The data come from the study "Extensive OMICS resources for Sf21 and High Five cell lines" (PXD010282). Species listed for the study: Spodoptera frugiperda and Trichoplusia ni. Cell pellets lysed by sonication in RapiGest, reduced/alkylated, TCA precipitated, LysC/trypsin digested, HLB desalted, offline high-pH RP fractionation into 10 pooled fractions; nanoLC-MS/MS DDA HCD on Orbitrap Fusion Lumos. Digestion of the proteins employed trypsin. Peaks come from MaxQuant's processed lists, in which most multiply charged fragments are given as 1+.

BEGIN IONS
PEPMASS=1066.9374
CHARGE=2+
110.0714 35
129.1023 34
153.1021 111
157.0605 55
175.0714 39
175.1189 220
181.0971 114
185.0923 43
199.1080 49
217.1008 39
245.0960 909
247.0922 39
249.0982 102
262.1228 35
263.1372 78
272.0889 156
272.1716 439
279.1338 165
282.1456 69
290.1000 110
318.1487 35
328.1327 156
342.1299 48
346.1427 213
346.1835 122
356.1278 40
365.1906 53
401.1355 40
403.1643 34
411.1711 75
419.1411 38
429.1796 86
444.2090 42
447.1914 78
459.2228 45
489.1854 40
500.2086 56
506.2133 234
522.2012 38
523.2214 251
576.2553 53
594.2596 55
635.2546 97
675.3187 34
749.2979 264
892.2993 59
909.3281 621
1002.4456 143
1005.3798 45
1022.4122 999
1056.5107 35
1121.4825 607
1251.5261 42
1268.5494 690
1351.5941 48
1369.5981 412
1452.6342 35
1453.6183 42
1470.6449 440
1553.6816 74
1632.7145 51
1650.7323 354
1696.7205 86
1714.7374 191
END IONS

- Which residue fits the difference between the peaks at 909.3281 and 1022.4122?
  A residue mass of 113.0841, that of leucine or isoleucine (L/I), matches the observed gap of 113.0841.

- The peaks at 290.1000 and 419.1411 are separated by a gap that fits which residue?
  The peaks are 129.0411 apart, matching glutamate (E) with residue mass 129.0426.

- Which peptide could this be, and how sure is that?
  1) SSDEPM[Oxidation]TTFVLC[Carbamidomethyl]NEC[Carbamidomethyl]GNR (99%)

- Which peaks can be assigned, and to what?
  157.0605 b2-H2O, 175.0714 b2, 175.1189 y1, 217.1008 internal PM[Oxidation]-CO, 245.0960 internal PM[Oxidation], 272.0889 b3-H2O, 290.1000 b3, 328.1327 internal PM[Oxidation]T-H2O, 342.1299 internal DEP, 346.1427 internal PM[Oxidation]T, 346.1835 y3, 419.1411 b4, 447.1914 internal PM[Oxidation]TT, 489.1854 y4-NH3, 506.2133 y4, 594.2596 internal PM[Oxidation]TTF, 635.2546 y5, 749.2979 y6, 892.2993 y7-NH3, 909.3281 y7, 1005.3798 y8-NH3, 1022.4122 y8, 1121.4825 y9, 1251.5261 y10-NH3, 1268.5494 y10, 1351.5941 y11-H2O, 1369.5981 y11, 1452.6342 y12-H2O, 1453.6183 y12-NH3, 1470.6449 y12, 1553.6816 y13-CH4SO, 1650.7323 y14-CH4SO, 1696.7205 y14-H2O, 1714.7374 y14

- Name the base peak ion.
  m/z 1022.4122 represents y8, namely the last 8 residues (LCNECGNR), charge 1+.